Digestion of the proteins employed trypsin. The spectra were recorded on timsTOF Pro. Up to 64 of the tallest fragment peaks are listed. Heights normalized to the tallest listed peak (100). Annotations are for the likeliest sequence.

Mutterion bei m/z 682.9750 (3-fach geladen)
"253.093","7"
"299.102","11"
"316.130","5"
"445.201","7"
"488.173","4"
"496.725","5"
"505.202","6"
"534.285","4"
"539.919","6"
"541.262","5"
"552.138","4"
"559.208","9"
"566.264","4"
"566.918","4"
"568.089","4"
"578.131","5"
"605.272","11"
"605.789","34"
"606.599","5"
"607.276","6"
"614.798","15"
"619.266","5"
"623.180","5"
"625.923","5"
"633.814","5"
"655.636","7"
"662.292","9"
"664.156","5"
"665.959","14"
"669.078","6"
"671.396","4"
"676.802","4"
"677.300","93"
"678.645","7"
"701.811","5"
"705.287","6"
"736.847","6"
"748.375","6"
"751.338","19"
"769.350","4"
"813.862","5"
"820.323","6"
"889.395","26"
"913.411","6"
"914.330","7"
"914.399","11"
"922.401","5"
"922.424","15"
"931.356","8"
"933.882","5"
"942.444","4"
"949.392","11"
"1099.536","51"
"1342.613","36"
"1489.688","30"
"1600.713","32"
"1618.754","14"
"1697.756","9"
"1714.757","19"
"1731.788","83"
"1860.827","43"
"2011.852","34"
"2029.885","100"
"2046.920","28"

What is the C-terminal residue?
It is lysine (K).

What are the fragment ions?
677.300 = precursor-17^3+; 1731.788 = y14; 1099.536 = y9; 1860.827 = y15; 1342.613 = y11; 605.789 = y10-17^2+; 1600.713 = y13-17; 1489.688 = y12; 889.395 = y7; 1714.757 = y14-17; 605.272 = y5; 559.208 = int(HFNC[Carbamidomethyl]); 931.356 = b7-17; 445.201 = y7^2+; 820.323 = b6; 705.287 = b5; 505.202 = int(NQFD); 539.919 = y13^3+; 316.130 = b2; 922.401 = y15-17^2+; 541.262 = y9-18^2+

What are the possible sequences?
1. WENQFDQPLHFNC[Carbamidomethyl]PSK (0.99)